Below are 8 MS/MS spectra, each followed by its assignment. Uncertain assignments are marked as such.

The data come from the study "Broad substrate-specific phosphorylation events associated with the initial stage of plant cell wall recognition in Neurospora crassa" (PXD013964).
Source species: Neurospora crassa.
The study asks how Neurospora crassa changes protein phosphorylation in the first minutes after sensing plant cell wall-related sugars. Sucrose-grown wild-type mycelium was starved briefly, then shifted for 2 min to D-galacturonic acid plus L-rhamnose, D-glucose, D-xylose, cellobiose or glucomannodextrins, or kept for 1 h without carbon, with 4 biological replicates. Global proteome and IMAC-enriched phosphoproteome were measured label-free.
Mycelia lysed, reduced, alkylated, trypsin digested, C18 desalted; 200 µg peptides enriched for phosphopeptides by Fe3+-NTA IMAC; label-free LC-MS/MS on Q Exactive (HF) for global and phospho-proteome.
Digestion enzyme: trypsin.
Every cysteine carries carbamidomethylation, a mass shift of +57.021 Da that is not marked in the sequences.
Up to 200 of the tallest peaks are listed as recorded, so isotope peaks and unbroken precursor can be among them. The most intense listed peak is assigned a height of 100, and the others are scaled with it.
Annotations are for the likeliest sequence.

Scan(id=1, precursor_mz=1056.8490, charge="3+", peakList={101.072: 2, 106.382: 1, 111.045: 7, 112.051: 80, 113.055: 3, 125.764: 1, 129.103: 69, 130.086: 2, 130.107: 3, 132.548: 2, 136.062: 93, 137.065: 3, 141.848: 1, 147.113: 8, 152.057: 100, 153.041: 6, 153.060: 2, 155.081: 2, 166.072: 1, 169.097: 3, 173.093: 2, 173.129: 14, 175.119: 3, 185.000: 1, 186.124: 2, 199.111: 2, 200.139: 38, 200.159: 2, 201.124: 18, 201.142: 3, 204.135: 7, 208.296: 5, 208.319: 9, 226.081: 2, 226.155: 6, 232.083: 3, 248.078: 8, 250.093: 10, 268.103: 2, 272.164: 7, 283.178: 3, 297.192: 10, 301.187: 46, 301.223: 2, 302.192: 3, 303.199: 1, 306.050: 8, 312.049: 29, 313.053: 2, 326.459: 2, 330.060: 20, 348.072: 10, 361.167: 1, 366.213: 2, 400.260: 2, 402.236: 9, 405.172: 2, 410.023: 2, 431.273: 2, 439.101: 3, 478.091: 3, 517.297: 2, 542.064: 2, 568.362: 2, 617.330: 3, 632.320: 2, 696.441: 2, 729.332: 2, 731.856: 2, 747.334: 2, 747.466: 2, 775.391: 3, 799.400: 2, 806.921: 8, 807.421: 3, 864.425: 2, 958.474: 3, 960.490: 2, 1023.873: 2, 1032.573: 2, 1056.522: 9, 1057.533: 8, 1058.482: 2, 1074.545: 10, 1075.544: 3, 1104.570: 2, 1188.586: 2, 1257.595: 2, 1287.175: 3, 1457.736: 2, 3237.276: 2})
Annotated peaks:
- imm. Q, 101.072
- y1-18, 129.103
- y1-17, 130.086
- y1-18 isotope, 130.107
- y1, 147.113
- a2, 173.129
- y2-18, 186.124
- b2, 201.124
- y2, 204.135
- b3, 272.164
- y3-18, 283.178
- y3, 301.187
- y3 isotope, 302.192
- b4, 400.260
- y4, 402.236
- y6, 617.330
- b7, 696.441
- y8, 775.391
- y16^2+, 806.921
- y16^2+ isotope, 807.421
- b9, 960.490
- p-98^3+, 1023.873
- p^3+, 1056.522
- y11, 1074.545
- y11 isotope, 1075.544
- y12, 1188.586
- b14-98, 1457.736
Best candidate: TVAKPAKS[Phospho]PITAET[Phospho]PKAQNPTTASSQTPGK via the M+1 peak
Probability correct: 75%
Also possible: TVAKPAKS[Phospho]PIT[Phospho]AETPKAQNPTTASSQTPGK via the M+1 peak [10%]

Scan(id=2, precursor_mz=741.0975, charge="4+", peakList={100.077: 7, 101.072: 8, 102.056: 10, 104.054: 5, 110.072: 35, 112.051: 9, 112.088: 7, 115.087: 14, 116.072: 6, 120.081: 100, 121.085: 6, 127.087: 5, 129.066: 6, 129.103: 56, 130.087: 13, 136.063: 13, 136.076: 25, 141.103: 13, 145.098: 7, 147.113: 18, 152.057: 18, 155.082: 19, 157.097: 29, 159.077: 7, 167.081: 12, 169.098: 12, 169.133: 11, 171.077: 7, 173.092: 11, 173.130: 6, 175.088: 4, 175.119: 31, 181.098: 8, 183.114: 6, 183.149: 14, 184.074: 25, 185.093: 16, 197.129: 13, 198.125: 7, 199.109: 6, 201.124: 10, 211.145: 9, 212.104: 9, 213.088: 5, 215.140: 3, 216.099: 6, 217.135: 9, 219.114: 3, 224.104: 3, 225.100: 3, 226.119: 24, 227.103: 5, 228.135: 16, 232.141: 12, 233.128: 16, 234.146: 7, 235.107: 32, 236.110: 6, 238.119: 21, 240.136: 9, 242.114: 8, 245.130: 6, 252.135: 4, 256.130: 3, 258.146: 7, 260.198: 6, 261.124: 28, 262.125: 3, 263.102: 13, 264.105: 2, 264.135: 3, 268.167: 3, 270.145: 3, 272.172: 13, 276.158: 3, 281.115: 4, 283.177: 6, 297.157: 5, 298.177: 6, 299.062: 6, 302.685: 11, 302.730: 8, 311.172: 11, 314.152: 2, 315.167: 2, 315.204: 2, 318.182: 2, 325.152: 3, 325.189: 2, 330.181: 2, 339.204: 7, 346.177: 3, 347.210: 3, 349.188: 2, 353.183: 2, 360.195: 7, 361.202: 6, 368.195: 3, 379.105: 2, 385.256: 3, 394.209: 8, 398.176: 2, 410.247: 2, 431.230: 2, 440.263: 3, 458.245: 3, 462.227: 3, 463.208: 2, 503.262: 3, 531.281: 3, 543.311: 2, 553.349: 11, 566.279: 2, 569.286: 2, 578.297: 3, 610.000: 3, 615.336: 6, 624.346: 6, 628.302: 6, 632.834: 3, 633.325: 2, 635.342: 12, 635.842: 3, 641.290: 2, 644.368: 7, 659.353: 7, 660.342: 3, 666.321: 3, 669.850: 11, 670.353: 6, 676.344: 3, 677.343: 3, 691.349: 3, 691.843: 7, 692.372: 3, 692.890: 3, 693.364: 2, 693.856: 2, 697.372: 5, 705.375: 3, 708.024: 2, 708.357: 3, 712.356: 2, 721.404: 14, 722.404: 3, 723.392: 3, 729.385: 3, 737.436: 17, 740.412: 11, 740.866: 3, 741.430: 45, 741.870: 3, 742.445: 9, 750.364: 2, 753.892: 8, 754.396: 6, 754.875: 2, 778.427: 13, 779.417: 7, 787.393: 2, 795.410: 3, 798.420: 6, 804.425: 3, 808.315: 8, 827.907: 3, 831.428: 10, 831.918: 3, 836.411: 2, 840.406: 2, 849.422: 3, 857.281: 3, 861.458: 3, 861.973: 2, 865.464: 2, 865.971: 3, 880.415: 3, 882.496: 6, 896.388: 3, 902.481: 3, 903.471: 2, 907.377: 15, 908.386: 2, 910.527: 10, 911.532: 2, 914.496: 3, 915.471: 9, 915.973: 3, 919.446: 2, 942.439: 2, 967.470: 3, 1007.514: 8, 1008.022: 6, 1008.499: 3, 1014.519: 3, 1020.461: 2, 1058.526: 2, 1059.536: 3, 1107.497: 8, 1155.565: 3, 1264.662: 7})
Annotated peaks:
- imm. H, 110.072
- imm. R-17, 112.088
- imm. F, 120.081
- imm. F isotope, 121.085
- a2, 145.098
- b2-18, 155.082
- b2, 173.092
- y1, 175.119
- int IGS-18, 240.136
- b3-18, 242.114
- int GPP, 252.135
- int IGS, 258.146
- int PIG, 268.167
- int TPA, 270.145
- int PVT, 298.177
- int SPPA, 353.183
- y4, 440.263
- y9^2+, 458.245
- y12-17^2+, 578.297
- y6, 624.346
- y13^2+, 635.342
- y13^2+ isotope, 635.842
- y14-98^2+, 669.850
- y14-98^2+ isotope, 670.353
- y15-98^2+, 705.375
- y7, 721.404
- y7 isotope, 722.404
- y16-98^2+, 753.892
- y16-98^2+ isotope, 754.396
- y8, 778.427
- y17-98^2+, 804.425
- y19-98^2+, 902.481
- y9, 915.471
- y11, 1059.536
Best candidate: ATSPFSDDTHPVTPAS[Phospho]PIGSHGPPSPPAR via the M+1 peak
Probability correct: 85%
Also possible: none
Formula: C126H191N36O45P

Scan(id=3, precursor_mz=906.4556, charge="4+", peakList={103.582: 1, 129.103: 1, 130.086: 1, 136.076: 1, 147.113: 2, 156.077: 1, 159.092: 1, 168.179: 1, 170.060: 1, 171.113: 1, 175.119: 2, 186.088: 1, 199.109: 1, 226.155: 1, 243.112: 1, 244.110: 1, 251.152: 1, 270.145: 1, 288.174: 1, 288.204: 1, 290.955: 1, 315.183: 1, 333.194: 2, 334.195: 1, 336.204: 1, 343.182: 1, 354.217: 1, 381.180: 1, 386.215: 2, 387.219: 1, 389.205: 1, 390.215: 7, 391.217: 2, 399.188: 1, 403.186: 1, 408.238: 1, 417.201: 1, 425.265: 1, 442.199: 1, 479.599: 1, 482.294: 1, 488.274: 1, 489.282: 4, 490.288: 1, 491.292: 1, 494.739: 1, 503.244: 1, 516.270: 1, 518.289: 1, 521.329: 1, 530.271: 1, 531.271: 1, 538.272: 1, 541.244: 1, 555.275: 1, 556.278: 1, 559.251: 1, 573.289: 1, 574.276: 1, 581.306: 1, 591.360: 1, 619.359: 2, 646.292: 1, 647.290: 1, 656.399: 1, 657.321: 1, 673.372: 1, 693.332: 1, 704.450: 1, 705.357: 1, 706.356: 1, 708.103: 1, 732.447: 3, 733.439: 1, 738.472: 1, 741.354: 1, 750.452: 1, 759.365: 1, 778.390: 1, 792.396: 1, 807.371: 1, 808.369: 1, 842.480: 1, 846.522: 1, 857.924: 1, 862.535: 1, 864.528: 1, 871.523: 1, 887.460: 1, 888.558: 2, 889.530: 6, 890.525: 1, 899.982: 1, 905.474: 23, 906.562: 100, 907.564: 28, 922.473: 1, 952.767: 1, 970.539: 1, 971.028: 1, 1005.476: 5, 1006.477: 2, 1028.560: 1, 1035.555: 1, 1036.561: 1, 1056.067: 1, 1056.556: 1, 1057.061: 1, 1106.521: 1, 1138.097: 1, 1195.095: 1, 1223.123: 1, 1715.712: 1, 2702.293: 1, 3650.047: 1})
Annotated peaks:
- imm. Y, 136.076
- y1, 175.119
- int GGA, 186.088
- b2, 226.155
- int ATP, 270.145
- b3-18, 336.204
- b3, 354.217
- y4, 386.215
- y4 isotope, 387.219
- b8-17^2+, 389.205
- int PGRP, 408.238
- y10^2+, 503.244
- b11^2+, 518.289
- y6, 530.271
- y6 isotope, 531.271
- b14^2+, 673.372
- y7, 693.332
- y8, 807.371
- y8 isotope, 808.369
- b10, 922.473
- b20^2+, 970.539
- y10, 1005.476
- y10 isotope, 1006.477
- b11, 1035.555
- b11 isotope, 1036.561
- b23^2+, 1056.067
- y11, 1106.521
- b27^2+, 1223.123
Best candidate: KPQTPQGGAGLPGRPVQQAAGGGYGGGATPTNYGSPGGR via the M+1 peak
Probability correct: 75%
Also possible: KPQTPQGGAGLPGRPVQ[Deamidated]QAAGGGYGGGATPTNYGSPGGR [5%]; KPQTPQGGAGLPGRPVQQ[Deamidated]AAGGGYGGGATPTNYGSPGGR [5%]

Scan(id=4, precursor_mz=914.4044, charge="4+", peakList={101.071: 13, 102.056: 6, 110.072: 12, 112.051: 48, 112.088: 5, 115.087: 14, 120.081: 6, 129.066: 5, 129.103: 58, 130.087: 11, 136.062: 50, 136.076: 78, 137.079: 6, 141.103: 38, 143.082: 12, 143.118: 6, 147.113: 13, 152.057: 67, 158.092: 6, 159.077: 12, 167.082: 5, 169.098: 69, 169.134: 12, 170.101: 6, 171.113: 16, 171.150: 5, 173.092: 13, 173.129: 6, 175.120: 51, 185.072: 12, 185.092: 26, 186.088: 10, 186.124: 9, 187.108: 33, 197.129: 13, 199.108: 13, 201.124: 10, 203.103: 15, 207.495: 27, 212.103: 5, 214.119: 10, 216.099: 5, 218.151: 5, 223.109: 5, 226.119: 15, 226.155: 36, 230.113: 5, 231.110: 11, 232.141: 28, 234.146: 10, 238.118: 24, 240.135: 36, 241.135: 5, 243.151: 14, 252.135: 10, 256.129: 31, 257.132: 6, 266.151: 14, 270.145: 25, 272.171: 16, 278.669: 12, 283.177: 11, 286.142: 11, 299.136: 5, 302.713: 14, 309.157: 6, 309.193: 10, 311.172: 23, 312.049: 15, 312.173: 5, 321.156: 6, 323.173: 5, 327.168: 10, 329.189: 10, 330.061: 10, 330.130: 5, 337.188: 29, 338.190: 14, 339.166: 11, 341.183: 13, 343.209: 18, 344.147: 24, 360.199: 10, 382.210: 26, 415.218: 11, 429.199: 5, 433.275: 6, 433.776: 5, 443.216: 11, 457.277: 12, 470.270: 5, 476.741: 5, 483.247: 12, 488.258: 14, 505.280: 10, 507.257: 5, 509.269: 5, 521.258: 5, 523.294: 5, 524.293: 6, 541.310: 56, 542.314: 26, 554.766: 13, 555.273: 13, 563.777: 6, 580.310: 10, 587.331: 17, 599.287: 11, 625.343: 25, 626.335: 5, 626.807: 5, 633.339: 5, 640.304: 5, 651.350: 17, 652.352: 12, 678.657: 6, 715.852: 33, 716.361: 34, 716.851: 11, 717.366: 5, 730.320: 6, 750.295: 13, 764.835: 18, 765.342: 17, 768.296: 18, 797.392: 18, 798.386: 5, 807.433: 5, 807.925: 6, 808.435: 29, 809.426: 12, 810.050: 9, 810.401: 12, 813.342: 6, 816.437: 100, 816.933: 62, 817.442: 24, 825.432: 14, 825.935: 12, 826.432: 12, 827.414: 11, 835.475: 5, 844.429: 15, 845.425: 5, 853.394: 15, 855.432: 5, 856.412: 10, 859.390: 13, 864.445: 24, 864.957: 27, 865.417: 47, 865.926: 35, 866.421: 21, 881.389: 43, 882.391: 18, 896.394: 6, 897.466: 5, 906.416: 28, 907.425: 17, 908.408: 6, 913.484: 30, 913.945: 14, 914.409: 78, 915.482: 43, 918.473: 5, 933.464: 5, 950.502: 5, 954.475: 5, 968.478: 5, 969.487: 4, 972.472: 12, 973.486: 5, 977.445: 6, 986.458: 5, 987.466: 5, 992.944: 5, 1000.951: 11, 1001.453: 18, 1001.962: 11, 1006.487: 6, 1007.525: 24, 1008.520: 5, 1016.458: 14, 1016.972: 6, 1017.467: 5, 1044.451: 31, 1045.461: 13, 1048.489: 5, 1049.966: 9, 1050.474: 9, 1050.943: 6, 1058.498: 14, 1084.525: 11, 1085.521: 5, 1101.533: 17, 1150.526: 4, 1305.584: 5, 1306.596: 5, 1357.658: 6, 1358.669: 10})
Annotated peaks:
- imm. Q, 101.071
- imm. E, 102.056
- imm. H, 110.072
- imm. R-17, 112.088
- imm. Y, 136.076
- imm. Y isotope, 137.079
- y1-17, 158.092
- y1, 175.120
- b3, 329.189
- y3, 360.199
- y4, 488.258
- y5, 587.331
- b6-98, 599.287
- y6, 716.361
- y6 isotope, 717.366
- b7-18, 750.295
- b7, 768.296
- y7-17, 827.414
- y7, 844.429
- y7 isotope, 845.425
- a8, 853.394
- b8, 881.389
- b8 isotope, 882.391
- p^4+, 914.409
- y8-18, 954.475
- y8, 972.472
- b20-98^2+, 986.458
- a9, 1016.458
- y18-18^2+, 1016.972
- y18-18^2+ isotope, 1017.467
- b9, 1044.451
- b9 isotope, 1045.461
- y9, 1101.533
- y11, 1357.658
Best candidate: ARTNS[Phospho]SAIYPTGSSMVN[Deamidated]GHGNNQQEQQEVQNAR
Probability correct: 50%
Also possible: ARTNS[Phospho]SAIYPTGSSMVNGHGNN[Deamidated]QQEQQEVQNAR [15%]; ARTNS[Phospho]SAIYPTGSSMVNGHGN[Deamidated]NQQEQQEVQNAR [10%]

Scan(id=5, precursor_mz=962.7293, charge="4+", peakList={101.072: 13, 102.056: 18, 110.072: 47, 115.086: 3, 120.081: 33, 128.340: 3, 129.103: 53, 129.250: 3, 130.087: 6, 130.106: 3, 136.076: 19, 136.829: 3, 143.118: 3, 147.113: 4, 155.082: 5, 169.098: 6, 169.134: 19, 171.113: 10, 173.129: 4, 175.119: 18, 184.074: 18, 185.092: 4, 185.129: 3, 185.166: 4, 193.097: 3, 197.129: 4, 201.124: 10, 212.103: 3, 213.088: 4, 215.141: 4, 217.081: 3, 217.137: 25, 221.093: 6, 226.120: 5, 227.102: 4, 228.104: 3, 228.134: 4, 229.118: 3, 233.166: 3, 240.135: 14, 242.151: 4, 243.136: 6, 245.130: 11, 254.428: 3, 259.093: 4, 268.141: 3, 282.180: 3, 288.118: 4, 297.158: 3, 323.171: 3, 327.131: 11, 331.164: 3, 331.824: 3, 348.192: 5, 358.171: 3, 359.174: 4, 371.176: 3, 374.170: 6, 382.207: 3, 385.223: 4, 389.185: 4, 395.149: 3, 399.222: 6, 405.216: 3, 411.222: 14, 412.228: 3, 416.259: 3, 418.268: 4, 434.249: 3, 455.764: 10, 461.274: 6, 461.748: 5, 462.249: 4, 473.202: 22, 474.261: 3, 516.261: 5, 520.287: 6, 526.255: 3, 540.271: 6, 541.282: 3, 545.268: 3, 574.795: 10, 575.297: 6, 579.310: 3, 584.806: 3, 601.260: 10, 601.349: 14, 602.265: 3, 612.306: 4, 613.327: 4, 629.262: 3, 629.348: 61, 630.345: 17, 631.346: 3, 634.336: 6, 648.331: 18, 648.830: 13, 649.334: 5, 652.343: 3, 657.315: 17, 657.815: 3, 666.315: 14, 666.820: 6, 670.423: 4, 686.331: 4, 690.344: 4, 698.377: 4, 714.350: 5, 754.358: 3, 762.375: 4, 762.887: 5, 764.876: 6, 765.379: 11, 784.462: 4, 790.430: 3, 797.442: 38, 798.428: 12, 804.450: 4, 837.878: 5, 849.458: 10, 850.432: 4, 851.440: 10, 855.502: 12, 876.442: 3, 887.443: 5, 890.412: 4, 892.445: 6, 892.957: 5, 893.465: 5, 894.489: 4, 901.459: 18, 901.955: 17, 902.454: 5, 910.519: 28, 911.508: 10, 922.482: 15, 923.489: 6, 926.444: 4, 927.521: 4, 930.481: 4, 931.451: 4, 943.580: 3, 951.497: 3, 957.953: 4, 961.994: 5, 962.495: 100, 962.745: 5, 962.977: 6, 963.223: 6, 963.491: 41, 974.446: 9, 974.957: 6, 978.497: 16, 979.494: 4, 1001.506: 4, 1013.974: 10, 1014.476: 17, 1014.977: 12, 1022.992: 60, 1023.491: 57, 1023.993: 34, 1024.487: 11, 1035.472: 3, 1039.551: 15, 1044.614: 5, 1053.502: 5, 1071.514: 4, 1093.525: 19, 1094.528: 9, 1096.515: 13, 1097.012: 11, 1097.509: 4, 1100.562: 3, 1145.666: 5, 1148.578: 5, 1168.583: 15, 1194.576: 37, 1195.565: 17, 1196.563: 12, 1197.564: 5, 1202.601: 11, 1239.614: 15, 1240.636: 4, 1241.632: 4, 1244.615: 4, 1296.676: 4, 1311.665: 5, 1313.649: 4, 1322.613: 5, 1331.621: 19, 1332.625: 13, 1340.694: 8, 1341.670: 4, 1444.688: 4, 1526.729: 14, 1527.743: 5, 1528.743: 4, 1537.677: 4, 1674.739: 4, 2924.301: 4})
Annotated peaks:
- imm. Q, 101.072
- imm. E, 102.056
- imm. H, 110.072
- b2-17^2+, 120.081
- imm. Y, 136.076
- int PA, 169.098
- y1, 175.119
- int AL, 185.129
- int VE-28, 201.124
- int LE-28, 215.141
- int TD, 217.081
- int MI-28, 217.137
- int VE, 229.118
- int QL, 242.151
- int LE, 243.136
- int MI, 245.130
- int EE, 259.093
- int IPA, 282.180
- int TGE, 288.118
- b3, 385.223
- b7^2+, 399.222
- int EKF, 405.216
- int PALE, 411.222
- int PALE isotope, 412.228
- y3, 416.259
- b8^2+, 455.764
- int PPYD, 473.202
- b4, 516.261
- b9^2+, 520.287
- b10^2+, 584.806
- int PPYDQ, 601.260
- a5, 601.349
- int PPYDQ isotope, 602.265
- b5-17, 612.306
- b5, 629.348
- y11-18^2+, 657.315
- y11-18^2+ isotope, 657.815
- y11^2+, 666.315
- y11^2+ isotope, 666.820
- b13-18^2+, 690.344
- y12-17^2+, 714.350
- b7, 797.442
- y7, 849.458
- b16-18^2+, 892.445
- b16^2+, 901.459
- b16^2+ isotope, 901.955
- b16^2+ 2nd isotope, 902.454
- b8, 910.519
- p-17^4+, 957.953
- y16^2+, 974.446
- y8, 978.497
- y8 isotope, 979.494
- y17-18^2+, 1013.974
- y17-17^2+, 1014.476
- y17-17^2+ isotope, 1014.977
- y17^2+, 1022.992
- y17^2+ isotope, 1023.491
- y17^2+ 2nd isotope, 1023.993
- y17^2+ 3rd isotope, 1024.487
- b9, 1039.551
- b28^3+, 1071.514
- y9, 1093.525
- y9 isotope, 1094.528
- y18^2+, 1096.515
- y18^2+ isotope, 1097.012
- y18^2+ 2nd isotope, 1097.509
- b10, 1168.583
- y10, 1194.576
- y21-18^2+, 1244.615
- y11-18, 1313.649
- y11, 1331.621
- y11 isotope, 1332.625
- b12, 1340.694
- b14, 1526.729
- b14 isotope, 1527.743
- b14 2nd isotope, 1528.743
Best candidate: RVEMIPALEEATGEKFPPYDQLHTDETNAFLQR via the M+2 peak
Probability correct: 99%
Also possible: none
Formula: C170H261N45O55S; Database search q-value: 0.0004

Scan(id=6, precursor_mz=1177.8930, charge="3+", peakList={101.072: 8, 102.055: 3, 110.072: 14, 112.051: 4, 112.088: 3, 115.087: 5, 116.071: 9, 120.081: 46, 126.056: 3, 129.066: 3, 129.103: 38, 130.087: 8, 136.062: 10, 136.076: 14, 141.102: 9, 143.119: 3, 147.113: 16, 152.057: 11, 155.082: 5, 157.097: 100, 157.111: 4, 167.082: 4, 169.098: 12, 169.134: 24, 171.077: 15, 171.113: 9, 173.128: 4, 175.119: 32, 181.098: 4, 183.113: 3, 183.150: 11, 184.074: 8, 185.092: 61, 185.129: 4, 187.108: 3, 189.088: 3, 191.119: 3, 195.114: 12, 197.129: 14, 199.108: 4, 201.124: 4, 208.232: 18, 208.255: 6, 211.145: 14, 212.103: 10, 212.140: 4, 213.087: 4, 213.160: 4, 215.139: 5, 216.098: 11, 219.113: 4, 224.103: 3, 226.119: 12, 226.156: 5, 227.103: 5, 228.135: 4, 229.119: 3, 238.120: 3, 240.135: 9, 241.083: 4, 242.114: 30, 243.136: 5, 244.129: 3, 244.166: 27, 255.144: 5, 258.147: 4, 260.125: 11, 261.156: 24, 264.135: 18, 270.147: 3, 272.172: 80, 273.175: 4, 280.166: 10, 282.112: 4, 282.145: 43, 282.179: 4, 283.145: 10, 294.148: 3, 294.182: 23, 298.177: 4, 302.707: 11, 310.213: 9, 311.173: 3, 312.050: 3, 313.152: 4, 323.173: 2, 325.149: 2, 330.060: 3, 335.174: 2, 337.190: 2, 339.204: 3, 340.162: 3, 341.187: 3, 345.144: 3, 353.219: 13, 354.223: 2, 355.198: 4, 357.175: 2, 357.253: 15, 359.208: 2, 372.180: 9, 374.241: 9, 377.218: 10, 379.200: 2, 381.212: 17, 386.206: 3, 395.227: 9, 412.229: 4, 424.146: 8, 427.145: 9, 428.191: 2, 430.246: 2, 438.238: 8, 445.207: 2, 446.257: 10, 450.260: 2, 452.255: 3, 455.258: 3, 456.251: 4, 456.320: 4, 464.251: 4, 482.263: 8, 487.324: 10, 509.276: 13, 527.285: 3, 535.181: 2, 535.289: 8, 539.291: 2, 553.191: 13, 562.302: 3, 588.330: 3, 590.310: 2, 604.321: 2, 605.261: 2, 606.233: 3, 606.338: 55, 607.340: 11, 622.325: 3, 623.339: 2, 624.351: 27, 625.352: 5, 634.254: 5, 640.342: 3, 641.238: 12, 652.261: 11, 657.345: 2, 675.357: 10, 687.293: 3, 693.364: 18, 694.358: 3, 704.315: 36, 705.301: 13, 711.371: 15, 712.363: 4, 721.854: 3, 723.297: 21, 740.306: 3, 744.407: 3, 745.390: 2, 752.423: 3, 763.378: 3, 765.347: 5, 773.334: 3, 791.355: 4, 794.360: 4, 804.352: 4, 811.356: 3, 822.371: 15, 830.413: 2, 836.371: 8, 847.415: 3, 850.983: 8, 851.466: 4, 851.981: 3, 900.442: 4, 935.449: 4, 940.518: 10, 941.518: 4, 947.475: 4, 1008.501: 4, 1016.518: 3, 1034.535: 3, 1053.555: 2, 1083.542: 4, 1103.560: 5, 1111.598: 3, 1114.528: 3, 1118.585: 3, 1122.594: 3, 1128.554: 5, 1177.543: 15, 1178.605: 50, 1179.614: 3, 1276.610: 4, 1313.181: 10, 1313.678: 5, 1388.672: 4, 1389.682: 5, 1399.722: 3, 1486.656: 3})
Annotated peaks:
- imm. Q, 101.072
- imm. H, 110.072
- imm. R-17, 112.088
- imm. Y, 136.076
- a2, 157.097
- b2-18, 167.082
- y1, 175.119
- b2, 185.092
- int VTG-18, 240.135
- int TGT-18, 242.114
- y2-17, 255.144
- int VTG, 258.147
- int TGT, 260.125
- b3-18, 264.135
- int TAP, 270.147
- y2, 272.172
- y2 isotope, 273.175
- int PVT-18, 280.166
- b3, 282.145
- int APL, 282.179
- int PPV, 294.182
- int PVT, 298.177
- int PLV, 310.213
- a4, 353.219
- a4 isotope, 354.223
- int PVTG, 355.198
- b4, 381.212
- int QTGV, 386.206
- int PPVT, 395.227
- y4-98, 412.229
- b5-18, 464.251
- b5, 482.263
- int PVTGTA, 527.285
- y6-98, 606.338
- y6-98 isotope, 607.340
- b7-18, 622.325
- y6-17, 687.293
- b8-18, 693.364
- y6, 704.315
- b8, 711.371
- y7-18, 773.334
- y7, 791.355
- y10-98, 1034.535
- y14-98, 1486.656
Best candidate: SPPVTGTAPLVLQTGVGYAHGPMS[Phospho]PMISPPAS[Phospho]PR via the M+1 peak
Probability correct: 55%
Also possible: SPPVTGTAPLVLQTGVGYAHGPMSPMIS[Phospho]PPAS[Phospho]PR via the M+1 peak [20%]

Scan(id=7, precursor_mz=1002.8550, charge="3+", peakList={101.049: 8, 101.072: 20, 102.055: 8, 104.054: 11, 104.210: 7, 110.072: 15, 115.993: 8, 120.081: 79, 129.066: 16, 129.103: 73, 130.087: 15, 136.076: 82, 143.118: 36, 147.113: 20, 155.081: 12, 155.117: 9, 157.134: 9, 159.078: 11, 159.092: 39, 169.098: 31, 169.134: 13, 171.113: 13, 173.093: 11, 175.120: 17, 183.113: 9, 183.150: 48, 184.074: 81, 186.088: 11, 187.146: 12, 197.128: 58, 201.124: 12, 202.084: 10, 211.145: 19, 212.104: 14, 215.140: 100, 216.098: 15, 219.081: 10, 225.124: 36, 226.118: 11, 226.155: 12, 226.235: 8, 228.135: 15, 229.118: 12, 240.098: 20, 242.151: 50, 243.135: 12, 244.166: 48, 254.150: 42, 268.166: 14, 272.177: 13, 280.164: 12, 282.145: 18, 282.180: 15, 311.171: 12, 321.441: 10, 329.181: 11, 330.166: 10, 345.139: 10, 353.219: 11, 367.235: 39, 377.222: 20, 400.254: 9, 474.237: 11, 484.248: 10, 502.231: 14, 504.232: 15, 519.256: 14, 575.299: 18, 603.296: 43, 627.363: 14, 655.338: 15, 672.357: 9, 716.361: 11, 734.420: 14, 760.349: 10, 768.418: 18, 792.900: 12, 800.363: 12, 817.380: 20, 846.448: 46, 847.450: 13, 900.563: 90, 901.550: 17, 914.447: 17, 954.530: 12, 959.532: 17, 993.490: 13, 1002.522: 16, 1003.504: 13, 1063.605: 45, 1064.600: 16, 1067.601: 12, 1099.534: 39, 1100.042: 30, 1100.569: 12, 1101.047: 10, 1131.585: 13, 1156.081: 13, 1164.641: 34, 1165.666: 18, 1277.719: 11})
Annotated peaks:
- a2, 101.072
- imm. M, 104.054
- imm. F, 120.081
- b2, 129.066
- y1-18, 129.103
- y1-17, 130.087
- imm. Y, 136.076
- y1, 147.113
- y2-18, 226.155
- b3, 242.151
- y2, 244.166
- int GVP, 254.150
- int ALP, 282.180
- int ALPA, 353.219
- y4, 400.254
- b5-17, 502.231
- b5, 519.256
- int PAMFGV, 603.296
- b8-17, 800.363
- b8, 817.380
- y8, 846.448
- y8 isotope, 847.450
- b9, 914.447
- y9, 959.532
Best candidate: AGLYNPSNPSTGAIQIAFATALPAMFGVPK via the M+2 peak
Probability correct: 75%
Also possible: AGLYNPSNPSTGAIQ[Deamidated]IAFATALPAMFGVPK via the M+1 peak [10%]

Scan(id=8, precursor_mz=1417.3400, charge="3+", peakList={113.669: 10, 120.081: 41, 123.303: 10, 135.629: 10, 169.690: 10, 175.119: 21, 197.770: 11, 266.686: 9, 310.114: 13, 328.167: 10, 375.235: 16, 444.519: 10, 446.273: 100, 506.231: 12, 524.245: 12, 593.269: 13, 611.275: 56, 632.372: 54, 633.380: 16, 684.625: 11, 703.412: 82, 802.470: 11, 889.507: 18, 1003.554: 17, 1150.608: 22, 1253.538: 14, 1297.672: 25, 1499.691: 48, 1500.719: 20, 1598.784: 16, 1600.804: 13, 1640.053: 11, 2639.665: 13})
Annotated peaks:
- imm. F, 120.081
- y1, 175.119
- b3, 310.114
- y3, 375.235
- y4, 446.273
- b5-18, 506.231
- b5, 524.245
- b6-18, 593.269
- b6, 611.275
- y6, 632.372
- y6 isotope, 633.380
- y7, 703.412
- y8, 802.470
- y9, 889.507
- y10, 1003.554
- y11, 1150.608
- b12, 1253.538
- y12, 1297.672
- b14, 1499.691
- y15, 1598.784
Best candidate: HGDTISPESDTLFVGNM[Oxidation]PFSADESVVSDFFNSVASVASLR via the M+2 peak
Probability correct: 80%
Also possible: HGDTISPESDTLFVGN[Deamidated]M[Oxidation]PFSADESVVSDFFNSVASVASLR via the M+1 peak [10%]